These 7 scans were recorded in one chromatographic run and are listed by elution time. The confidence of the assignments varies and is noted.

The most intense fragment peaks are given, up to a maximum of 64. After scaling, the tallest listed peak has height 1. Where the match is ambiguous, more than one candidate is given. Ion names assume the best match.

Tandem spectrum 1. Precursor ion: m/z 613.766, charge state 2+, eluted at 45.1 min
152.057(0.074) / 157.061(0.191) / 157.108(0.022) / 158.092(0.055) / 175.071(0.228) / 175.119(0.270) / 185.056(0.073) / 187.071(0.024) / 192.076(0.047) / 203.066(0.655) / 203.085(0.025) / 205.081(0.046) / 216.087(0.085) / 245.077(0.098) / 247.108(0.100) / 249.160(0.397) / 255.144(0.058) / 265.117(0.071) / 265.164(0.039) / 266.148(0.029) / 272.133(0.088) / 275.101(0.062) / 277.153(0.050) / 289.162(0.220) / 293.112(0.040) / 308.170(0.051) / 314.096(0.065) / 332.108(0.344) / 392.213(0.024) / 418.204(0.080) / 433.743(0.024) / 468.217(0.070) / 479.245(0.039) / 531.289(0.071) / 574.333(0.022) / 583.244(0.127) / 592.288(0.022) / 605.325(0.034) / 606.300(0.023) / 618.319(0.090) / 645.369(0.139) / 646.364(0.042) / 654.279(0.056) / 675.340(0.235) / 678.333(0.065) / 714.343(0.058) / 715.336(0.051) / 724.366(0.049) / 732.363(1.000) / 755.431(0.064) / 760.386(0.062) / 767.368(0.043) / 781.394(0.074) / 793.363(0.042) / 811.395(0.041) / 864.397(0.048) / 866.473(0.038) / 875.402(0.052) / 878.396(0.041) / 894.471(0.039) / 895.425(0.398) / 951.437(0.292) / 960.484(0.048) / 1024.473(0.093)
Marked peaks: 157.11 is y1-H2O, 158.09 is y1-NH3, 175.07 is a2, 175.12 is y1, 185.06 is b2-H2O, 203.07 is b2, 245.08 is int DE, 265.12 is int EY-CO, 272.13 is y2-NH3, 275.10 is int EY-H2O, 289.16 is y2, 293.11 is int EY, 314.10 is b3-H2O, 332.11 is b3, 418.20 is y3, 531.29 is y4, 618.32 is y5, 675.34 is y6, 715.34 is y7-NH3, 732.36 is y7, 878.40 is y8-NH3, 895.43 is y8, 1024.47 is y9
Leading candidate: SDEYGGSLENR
Match probability: 0.99
PTMs: none; Calculated mass: 1225.5211 Da; Backbone bonds with an ion: 9 of 10; Protein: Anthraniloyl-CoA monooxygenase (SPOA0407, Q5LKH4); Order not shown by the fragments: S1-D2

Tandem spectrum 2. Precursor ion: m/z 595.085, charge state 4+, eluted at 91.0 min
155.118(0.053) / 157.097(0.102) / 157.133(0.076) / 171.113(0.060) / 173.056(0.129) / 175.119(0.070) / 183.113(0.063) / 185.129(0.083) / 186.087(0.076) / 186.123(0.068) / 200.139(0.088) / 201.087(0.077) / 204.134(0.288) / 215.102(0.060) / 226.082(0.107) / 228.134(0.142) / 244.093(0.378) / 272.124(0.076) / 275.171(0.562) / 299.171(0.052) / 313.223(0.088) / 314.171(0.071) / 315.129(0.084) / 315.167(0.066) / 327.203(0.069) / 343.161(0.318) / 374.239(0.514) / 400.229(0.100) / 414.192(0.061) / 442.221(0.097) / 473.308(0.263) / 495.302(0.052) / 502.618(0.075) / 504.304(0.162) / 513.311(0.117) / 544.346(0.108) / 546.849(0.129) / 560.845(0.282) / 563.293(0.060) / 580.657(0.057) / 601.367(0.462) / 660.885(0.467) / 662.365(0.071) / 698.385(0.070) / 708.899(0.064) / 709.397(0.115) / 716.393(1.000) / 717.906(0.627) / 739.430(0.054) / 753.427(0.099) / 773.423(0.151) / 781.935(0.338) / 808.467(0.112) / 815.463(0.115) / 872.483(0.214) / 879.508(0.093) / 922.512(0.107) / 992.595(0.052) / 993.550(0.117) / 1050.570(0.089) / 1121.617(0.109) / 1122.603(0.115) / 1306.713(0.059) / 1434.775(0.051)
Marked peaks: 157.10 is int GV, 157.13 is int AI-CO, 171.11 is int AV, 173.06 is int DG, 183.11 is b2-NH3, 185.13 is int AI, 186.09 is int NA, 186.12 is y2-H2O, 200.14 is b2, 201.09 is int EA, 204.13 is y2, 215.10 is int VD, 226.08 is int EN-H2O, 228.13 is int AGV, 244.09 is int EN, 272.12 is int GVD, 275.17 is y3, 313.22 is b3, 314.17 is int AIE, 315.13 is int AEN, 327.20 is int GAVV, 343.16 is int AGVD, 374.24 is y4, 473.31 is y5, 495.30 is int PLRQ, 502.62 is b14+++, 504.30 is b9++, 544.35 is y6, 560.85 is b10++, 601.37 is y7, 660.89 is b12++, 698.39 is y8-H2O, 708.90 is b13-H2O++, 709.40 is b13-NH3++, 716.39 is y8, 717.91 is b13++, 753.43 is b14++, 773.42 is b15-NH3++, 781.94 is b15++, 815.46 is y9, 872.48 is y10, 993.55 is b20-H2O++
Leading candidate: KAIEAPLRQIAENAGVDGAVVAGK
Match probability: 0.99
PTMs: none; Calculated mass: 2376.3125 Da; Backbone bonds with an ion: 15 of 23; Protein: Chaperonin GroEL (groEL, Q5LV15); Order not shown by the fragments: K1-A2, E4-Q9, A11-E12, G23-K24

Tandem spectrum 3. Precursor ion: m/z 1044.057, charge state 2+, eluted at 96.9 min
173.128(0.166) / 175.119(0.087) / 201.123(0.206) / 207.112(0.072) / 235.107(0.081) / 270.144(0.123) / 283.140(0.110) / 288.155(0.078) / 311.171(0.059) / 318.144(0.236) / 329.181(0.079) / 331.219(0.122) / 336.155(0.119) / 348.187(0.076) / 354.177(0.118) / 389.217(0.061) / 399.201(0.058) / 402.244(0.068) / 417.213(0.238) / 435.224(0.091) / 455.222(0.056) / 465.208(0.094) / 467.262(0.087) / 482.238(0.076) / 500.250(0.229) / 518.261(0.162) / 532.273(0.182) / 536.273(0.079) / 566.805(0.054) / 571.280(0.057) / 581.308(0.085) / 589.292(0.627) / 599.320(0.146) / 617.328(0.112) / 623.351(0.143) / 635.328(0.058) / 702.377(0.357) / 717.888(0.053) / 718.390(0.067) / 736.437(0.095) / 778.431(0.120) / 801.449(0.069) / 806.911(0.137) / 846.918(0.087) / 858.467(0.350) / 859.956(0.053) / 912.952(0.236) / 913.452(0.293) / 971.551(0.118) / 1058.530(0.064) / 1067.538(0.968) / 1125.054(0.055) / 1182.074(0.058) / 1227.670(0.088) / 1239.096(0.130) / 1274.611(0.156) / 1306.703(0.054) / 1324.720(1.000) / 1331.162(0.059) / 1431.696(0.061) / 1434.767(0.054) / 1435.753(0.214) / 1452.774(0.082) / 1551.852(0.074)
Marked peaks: 173.13 is a2, 201.12 is b2, 207.11 is int SF-CO, 235.11 is int SF, 270.14 is b3-H2O, 283.14 is int QPG, 288.16 is b3, 311.17 is int TVQ-H2O, 318.14 is int SFT-H2O, 329.18 is int TVQ, 336.16 is int SFT, 348.19 is y4, 354.18 is int PGQA, 417.21 is b4-H2O, 435.22 is b4, 467.26 is int PGQAI, 518.26 is b5-H2O, 532.27 is y6, 536.27 is b5, 571.28 is y7-H2O, 589.29 is y7, 617.33 is b6-H2O, 702.38 is y8, 717.89 is y16-H2O++, 718.39 is y16-H2O++ M+1, 801.45 is y9, 858.47 is y10, 971.55 is y11, 1227.67 is y14, 1306.70 is y15-H2O, 1324.72 is y15, 1434.77 is y16-H2O, 1435.75 is y16-NH3, 1452.77 is y16, 1551.85 is y17
Leading candidate: TVSFTVQPGQAIGVIGPSGSGK
Match probability: 0.98
PTMs: none; Calculated mass: 2086.1059 Da; Backbone bonds with an ion: 14 of 21; Protein: Type I secretion system ATPase (SPO3728, Q5LM36); Order not shown by the fragments: T1-V2, G9-A11, P17-S18, G19-K22

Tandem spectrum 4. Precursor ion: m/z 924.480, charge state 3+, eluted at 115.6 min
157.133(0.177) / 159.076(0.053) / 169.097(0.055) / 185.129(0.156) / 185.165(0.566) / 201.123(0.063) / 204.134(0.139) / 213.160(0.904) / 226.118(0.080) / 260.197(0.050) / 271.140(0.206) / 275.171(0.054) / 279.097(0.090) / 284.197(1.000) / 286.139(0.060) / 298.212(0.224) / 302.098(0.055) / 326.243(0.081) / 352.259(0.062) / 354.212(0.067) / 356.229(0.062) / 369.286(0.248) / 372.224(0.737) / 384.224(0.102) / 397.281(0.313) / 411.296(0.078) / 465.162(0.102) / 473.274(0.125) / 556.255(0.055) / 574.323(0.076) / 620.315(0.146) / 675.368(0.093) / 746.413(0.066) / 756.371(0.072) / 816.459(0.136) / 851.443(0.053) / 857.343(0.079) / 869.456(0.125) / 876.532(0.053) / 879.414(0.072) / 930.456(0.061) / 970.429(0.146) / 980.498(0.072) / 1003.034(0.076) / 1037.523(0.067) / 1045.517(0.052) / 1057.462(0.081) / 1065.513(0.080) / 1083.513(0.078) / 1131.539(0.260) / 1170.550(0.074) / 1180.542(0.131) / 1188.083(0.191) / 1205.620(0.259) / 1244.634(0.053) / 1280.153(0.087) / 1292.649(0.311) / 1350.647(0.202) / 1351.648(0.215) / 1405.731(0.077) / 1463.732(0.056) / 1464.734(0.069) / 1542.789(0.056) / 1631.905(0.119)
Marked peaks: 157.13 is int LA-CO, 169.10 is int PA, 185.13 is int LA, 185.17 is a2, 204.13 is y2, 213.16 is b2, 226.12 is int PAG, 275.17 is y3, 284.20 is b3, 286.14 is int LGD, 298.21 is int LAI, 354.21 is y4-H2O, 369.29 is a4, 372.22 is y4, 397.28 is b4, 411.30 is int LAIL, 473.27 is y5, 574.32 is y6, 675.37 is y7, 930.46 is y19++, 980.50 is y10, 1037.52 is y11, 1045.52 is y21++, 1131.54 is y23++, 1188.08 is y24++, 1205.62 is y13, 1244.63 is y25++, 1280.15 is y26++, 1292.65 is y14, 1405.73 is y15, 1542.79 is y16
Leading candidate: VLAILGDMVTTDHISPAGSFATTTPAGK
Match probability: 0.99
PTMs: none; Calculated mass: 2770.4211 Da; Backbone bonds with an ion: 18 of 27; Protein: Aconitate hydratase (acnA, Q5LR20); Order not shown by the fragments: V1-L2, G6-D7, M8-V9, T10-D12, P16-A17, S19-A21, G27-K28
Likely co-fragmented peptide: VTIGC[Carbamidomethyl]GPAIYDADASTVASSQPSELETVKNNFLIK, charge 4, m/z 924.72; its peaks: 201.12 is b2, 260.20 is y2, 756.37 is b8, 869.46 is b9, 876.53 is y7, 1631.91 is y14

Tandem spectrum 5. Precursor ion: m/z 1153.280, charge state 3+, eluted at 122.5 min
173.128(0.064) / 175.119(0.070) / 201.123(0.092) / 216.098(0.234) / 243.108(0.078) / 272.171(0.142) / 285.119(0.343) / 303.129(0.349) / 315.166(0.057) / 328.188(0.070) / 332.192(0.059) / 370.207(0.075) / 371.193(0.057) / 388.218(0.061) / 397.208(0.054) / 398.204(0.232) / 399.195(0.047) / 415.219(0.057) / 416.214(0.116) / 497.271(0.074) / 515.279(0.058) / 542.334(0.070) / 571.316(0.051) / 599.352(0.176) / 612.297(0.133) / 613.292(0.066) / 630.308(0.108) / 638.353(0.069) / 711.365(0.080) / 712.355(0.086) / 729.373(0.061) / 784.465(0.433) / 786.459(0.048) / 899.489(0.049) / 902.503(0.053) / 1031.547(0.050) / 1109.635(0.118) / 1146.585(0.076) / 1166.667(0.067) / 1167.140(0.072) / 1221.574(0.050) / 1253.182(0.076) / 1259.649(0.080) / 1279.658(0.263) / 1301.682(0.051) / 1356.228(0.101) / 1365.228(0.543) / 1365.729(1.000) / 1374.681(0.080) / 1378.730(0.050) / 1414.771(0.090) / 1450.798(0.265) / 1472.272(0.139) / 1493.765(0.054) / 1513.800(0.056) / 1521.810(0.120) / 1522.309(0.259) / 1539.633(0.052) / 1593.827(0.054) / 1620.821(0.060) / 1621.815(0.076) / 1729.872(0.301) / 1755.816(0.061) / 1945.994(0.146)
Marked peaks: 201.12 is y2-NH3, 216.10 is b2, 285.12 is b3-H2O, 303.13 is b3, 315.17 is y3-NH3, 328.19 is int IVD, 332.19 is y3, 371.19 is int VVDG, 388.22 is a4, 398.20 is b4-H2O, 399.20 is b4-NH3, 415.22 is int SIVD, 416.21 is b4, 497.27 is b5-H2O, 515.28 is b5, 542.33 is y5, 599.35 is y6, 612.30 is b6-H2O, 613.29 is b6-NH3, 630.31 is b6, 711.37 is b7-H2O, 712.36 is b7-NH3, 729.37 is b7, 784.47 is y8, 899.49 is y9, 1109.64 is y11, 1166.67 is y23++, 1356.23 is y27-H2O++, 1365.23 is y27++, 1365.73 is y27++ M+1, 1414.77 is y28++, 1450.80 is y15, 1472.27 is y29++, 1521.81 is y30++, 1522.31 is y30++ M+1, 1620.82 is b32++
Leading candidate: TNSIVDVPQGDELLGRVVDGLGNPIDGKGPINAK
Match probability: 0.90
PTMs: none; Calculated mass: 3456.8213 Da; Backbone bonds with an ion: 15 of 33; Protein: ATP synthase subunit alpha (atpA, Q5LNN9); Order not shown by the fragments: T1-N2, P8-D11, E12-D19, G20-N23, P24-I25, G27-K28, P30-I31, A33-K34

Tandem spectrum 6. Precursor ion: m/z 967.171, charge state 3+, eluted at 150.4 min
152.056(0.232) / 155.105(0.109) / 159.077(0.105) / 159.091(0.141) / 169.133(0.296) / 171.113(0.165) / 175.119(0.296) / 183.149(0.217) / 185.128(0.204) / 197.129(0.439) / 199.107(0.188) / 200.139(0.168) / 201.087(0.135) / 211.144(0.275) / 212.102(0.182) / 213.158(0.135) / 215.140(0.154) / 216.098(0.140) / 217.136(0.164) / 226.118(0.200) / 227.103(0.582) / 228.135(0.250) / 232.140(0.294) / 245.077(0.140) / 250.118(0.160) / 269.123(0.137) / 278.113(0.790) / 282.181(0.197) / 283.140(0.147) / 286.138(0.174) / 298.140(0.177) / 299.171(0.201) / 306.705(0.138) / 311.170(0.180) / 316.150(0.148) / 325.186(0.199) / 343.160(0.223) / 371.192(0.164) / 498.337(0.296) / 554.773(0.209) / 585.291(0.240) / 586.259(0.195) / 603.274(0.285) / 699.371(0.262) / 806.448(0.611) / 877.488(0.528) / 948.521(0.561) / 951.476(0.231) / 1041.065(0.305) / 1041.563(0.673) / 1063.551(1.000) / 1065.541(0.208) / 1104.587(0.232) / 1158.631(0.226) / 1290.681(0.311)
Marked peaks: 175.12 is y1, 232.14 is y2, 250.12 is a2, 278.11 is b2, 343.16 is int DNL, 371.19 is int ALAD, 603.27 is b5-H2O, 806.45 is y7, 877.49 is y8, 948.52 is y9, 1063.55 is y10, 1158.63 is y11-H2O, 1290.68 is y12
Leading candidate: YNIETIYQTLALADNLDAASNLFLGR
Match probability: 0.90
PTMs: none; Calculated mass: 2898.4763 Da; Backbone bonds with an ion: 8 of 25; Protein: Xylose ABC transporter, ATP-binding protein (xylG, Q5LV39); Order not shown by the fragments: Y1-N2, I3-D14, N15-L16, S20-L24

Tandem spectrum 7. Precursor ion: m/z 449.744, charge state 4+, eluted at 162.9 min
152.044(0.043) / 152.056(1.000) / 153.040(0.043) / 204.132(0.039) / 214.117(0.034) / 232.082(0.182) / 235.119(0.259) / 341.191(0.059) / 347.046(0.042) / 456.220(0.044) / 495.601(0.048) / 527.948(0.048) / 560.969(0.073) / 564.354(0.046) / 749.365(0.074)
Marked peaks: 204.13 is y2, 341.19 is y3, 456.22 is y4, 749.37 is y7
Leading candidate: SKPHVNIGTIGHVDHGK
Match probability: 0.70
Also possible: TKPHVNVGTIGHVDHGK (prob. 0.15); anything else (prob. 0.15)
The evidence is split between these peptides.

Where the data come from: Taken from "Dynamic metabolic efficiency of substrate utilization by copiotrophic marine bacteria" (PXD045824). The study covers Alteromonas macleodii and Ruegeria pomeroyi DSS-3. Experimental condition: strain: DSS-3; material: cells; medium: glucose + acetate. The enzyme used for digestion was trypsin. Which instrument? Orbitrap Fusion.